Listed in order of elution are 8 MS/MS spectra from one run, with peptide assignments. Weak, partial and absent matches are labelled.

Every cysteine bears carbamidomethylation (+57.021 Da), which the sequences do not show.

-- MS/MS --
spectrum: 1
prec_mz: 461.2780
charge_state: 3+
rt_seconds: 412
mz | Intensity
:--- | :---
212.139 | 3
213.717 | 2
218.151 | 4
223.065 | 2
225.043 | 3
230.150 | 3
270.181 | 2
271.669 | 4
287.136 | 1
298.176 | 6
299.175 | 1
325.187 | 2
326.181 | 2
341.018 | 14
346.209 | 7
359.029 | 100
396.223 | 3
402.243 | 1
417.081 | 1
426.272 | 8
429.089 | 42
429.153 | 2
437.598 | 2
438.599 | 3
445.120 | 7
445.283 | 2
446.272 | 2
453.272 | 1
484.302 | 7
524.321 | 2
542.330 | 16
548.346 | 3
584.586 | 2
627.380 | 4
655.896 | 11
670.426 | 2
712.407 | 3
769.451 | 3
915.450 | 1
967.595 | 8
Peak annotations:
ion	m/z
y2+ +AK	218.151
y4+ +GA	346.209
y5+ +V	445.283
y6+ +P	542.330
y6++	271.669
y7+ +K	670.426
y9+ +PK(lac)	967.595
y9++	484.302
y10++ +K	548.346
y12++ +GT	627.380
y13++ +G	655.896
y13+++	437.598
b4+	287.136
b7+ +KPK(lac)	712.407
PVGA internal	325.187
PVGAA internal	396.223
KPK(lac) internal	426.272
Sequence: AGGTKPK(lac)KPVGAAK
Estimated confidence: 70%
Measured neutral mass: 1380.812 Da

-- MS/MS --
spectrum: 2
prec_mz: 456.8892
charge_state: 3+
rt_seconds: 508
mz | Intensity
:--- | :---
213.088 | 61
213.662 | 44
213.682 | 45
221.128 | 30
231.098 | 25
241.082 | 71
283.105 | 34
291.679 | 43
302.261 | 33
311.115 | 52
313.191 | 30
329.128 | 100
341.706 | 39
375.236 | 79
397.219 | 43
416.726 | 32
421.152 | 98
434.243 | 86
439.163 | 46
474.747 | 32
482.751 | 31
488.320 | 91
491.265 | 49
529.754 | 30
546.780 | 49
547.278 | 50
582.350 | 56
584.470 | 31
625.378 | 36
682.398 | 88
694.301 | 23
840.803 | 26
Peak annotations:
ion	m/z
y2+ +K(lac)R	375.236
y3+ +L	488.320
y4+ +H	625.378
y4++	313.191
y5+ +G	682.398
y5++	341.706
y7++ +GQ	434.243
y8++ +N	491.265
y6-NH3++	397.219
y8-NH3++	482.751
y9-H2O++	546.780
y9-NH3++	547.278
b2-H2O+	241.082
a2+	231.098
Sequence: EEENGQGHLK(lac)R
Estimated confidence: 75%
Measured neutral mass: 1367.646 Da

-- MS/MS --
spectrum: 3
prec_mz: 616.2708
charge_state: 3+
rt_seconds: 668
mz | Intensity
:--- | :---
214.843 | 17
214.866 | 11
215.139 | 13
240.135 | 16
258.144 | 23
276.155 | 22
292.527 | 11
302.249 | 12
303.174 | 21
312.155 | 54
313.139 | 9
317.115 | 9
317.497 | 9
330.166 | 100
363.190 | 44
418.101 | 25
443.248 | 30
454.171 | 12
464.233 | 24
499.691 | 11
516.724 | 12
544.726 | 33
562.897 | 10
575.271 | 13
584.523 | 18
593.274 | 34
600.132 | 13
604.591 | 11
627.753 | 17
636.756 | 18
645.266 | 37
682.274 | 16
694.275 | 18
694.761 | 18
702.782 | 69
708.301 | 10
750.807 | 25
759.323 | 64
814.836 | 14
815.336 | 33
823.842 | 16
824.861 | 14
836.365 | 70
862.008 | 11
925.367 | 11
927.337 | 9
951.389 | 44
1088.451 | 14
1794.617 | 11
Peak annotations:
ion	m/z
y2+ +EK	276.155
y3+ +S	363.190
y4+ +T	464.233
y5+ +E	593.274
y6+ +D	708.301
y8+ +GA	836.365
y9+ +D	951.389
y10+ +H	1088.451
y10++	544.726
y12++ +SN	645.266
y13++ +N(deam)	702.782
y14++ +L	759.323
y15++ +E	823.842
b2+ +K(lac)E	330.166
b3+ +L	443.248
y2-H2O+	258.144
y5-H2O+	575.271
y12-NH3++	636.756
y13-NH3++	694.275
y14-NH3++	750.807
y15-H2O++	814.836
y15-NH3++	815.336
b2-H2O+	312.155
b2-NH3+	313.139
N(deam)SNH internal	454.171
Sequence: K(lac)ELN(deam)SNHDGADETSEK
Estimated confidence: 85%
PTMs: lactylation on K1 and deamidation on N4
Monoisotopic mass: 1845.7864 Da
Backbone bonds with an ion: 12 of 15
Source protein: Isoform 2 of Protein SET (SET, Q01105-2)
Measured neutral mass: 1845.791 Da

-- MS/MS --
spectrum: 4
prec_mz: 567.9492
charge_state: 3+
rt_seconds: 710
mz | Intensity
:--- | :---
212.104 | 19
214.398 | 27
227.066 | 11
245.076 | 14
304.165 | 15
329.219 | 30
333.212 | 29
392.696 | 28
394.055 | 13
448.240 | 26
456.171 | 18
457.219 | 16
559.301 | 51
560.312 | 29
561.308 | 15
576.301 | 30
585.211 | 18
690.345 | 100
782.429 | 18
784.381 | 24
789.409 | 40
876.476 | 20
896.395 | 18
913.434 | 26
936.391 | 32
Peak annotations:
ion	m/z
y3+ +SVK	333.212
y4+ +D	448.240
y5+ +Q	576.301
y6+ +N	690.345
y7+ +V	789.409
b2+ +KK(lac)	329.219
b6+	784.381
b6++	392.696
b7+ +E	913.434
b7++	457.219
b7-NH3+	896.395
PN internal	212.104
ED-H2O internal	227.066
ED internal	245.076
PNED internal	456.171
Sequence: KK(lac)PNEDEVNQDSVK
Estimated confidence: 45%
Close rivals: K(lac)KPNEDEVNQDSVK - 45%
Source protein: Uncharacterized protein KIAA1143 (KIAA1143, Q96AT1)
Measured neutral mass: 1700.826 Da

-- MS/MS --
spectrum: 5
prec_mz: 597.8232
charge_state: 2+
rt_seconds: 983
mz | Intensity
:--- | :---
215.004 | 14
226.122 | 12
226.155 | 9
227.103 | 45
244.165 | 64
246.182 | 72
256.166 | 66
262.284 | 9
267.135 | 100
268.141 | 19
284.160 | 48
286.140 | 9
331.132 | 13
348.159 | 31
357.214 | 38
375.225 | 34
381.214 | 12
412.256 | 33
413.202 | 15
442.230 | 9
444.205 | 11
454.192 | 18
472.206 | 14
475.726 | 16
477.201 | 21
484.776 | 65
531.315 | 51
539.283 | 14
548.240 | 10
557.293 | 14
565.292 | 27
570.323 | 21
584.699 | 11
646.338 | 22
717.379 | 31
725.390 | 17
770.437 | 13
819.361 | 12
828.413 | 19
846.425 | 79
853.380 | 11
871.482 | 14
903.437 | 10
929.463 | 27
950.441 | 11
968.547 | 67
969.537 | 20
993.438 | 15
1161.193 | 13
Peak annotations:
ion	m/z
y2+ +PK	244.165
y4+ +PA	412.256
y6+ +SA	570.323
y7+ +K(lac)	770.437
y8+ +T	871.482
y9+ +P	968.547
y9++	484.776
b2+ +PE	227.103
y2-H2O+	226.155
b6-NH3++	348.159
PTK(lac)SA internal	557.293
Sequence: PEPTK(lac)SAPAPK
Estimated confidence: 90%
PTMs: lactylation on K5
Monoisotopic mass: 1193.6292 Da
Backbone bonds with an ion: 6 of 10
Source protein: Histone H2B type 1-D (H2BC5, P58876)
Measured neutral mass: 1193.632 Da

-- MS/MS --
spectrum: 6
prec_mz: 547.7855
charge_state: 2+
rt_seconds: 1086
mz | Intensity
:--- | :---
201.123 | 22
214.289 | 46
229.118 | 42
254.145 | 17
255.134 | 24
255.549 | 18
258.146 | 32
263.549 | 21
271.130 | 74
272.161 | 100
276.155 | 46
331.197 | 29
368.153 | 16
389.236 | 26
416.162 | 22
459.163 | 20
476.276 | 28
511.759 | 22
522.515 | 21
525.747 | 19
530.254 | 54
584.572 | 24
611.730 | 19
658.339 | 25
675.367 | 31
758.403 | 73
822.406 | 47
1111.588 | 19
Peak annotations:
ion	m/z
y2+ +EK	276.155
y3+ +I	389.236
y4+ +S	476.276
y6+ +QA	675.367
y7+ +M(ox)	822.406
y8++ +K(lac)	511.759
b2+ +AK(lac)	272.161
y2-H2O+	258.146
y6-NH3+	658.339
y7-CH4SO+	758.403
b2-H2O+	254.145
b2-NH3+	255.134
SI internal	201.123
Sequence: AK(lac)M(ox)QASIEK isolated at M+1
Estimated confidence: 90%
PTMs: lactylation on K2 and oxidation on M3
Monoisotopic mass: 1092.5485 Da
Backbone bonds with an ion: 6 of 8
Source protein: Nucleophosmin (NPM1, P06748)
Measured neutral mass: 1093.556 Da (M+1 peak)

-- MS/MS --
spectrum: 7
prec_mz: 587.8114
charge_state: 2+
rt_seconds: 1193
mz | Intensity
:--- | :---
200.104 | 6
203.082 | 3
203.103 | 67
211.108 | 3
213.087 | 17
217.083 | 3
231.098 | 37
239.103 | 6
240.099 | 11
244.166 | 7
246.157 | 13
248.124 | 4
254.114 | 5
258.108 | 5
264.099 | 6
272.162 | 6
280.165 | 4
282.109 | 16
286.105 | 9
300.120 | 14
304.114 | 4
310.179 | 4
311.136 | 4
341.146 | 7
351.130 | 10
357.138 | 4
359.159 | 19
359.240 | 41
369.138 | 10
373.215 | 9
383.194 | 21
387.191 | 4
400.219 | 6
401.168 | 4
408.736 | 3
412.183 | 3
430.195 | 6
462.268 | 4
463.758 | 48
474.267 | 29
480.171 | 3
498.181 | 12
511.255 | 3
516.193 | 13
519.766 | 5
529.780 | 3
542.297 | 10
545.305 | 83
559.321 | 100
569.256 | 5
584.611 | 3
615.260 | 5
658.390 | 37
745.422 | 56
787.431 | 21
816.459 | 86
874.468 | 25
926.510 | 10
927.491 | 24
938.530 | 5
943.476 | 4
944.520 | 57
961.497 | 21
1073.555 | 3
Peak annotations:
ion	m/z
y2+ +AR	246.157
y3+ +L	359.240
y4+ +D	474.267
y5+ +A	545.305
y6+ +K(lac)	745.422
y6++	373.215
y7+ +A	816.459
y7++	408.736
y8+ +Q	944.520
y9+ +E	1073.555
b2+ +TE	231.098
b3+ +Q	359.159
b4+ +A	430.195
y7-NH3++	400.219
y8-H2O+	926.510
y8-NH3+	927.491
y8-H2O++	463.758
b2-H2O+	213.087
b3-H2O+	341.146
b4-H2O+	412.183
a2+	203.103
QA internal	200.104
EQ-H2O internal	240.099
AK(lac)-CO internal	244.166
EQ internal	258.108
AK(lac) internal	272.162
K(lac)AD internal	387.191
Sequence: TEQAK(lac)ADLAR
Estimated confidence: 75%
Measured neutral mass: 1173.608 Da

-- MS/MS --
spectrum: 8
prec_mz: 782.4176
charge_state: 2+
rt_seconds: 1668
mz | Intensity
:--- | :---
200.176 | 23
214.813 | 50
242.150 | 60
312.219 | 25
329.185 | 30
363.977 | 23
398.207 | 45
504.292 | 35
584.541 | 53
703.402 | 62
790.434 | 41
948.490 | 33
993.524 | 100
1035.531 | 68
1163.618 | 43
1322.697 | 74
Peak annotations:
ion	m/z
y6+	703.402
y7+ +S	790.434
y9+ +SA	948.490
y10+ +S	1035.531
y13+ +SSL	1322.697
b2+ +IQ	242.150
b3+ +S	329.185
b4-H2O+	398.207
Sequence: IQSSLSSASPSK(lac)ATK
Estimated confidence: 35%
Measured neutral mass: 1562.821 Da

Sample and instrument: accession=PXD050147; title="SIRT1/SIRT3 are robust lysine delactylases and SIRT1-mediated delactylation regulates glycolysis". Organism(s): Homo sapiens. Sample conditions: strain: HepG2; material: cells; health: hepatoblastoma; genotype: SIRT1 knockout; extract: lysine lactylation peptide enrichment (pan anti-Kla). Protease: trypsin. How were the spectra acquired? On Q Exactive HF, using HCD.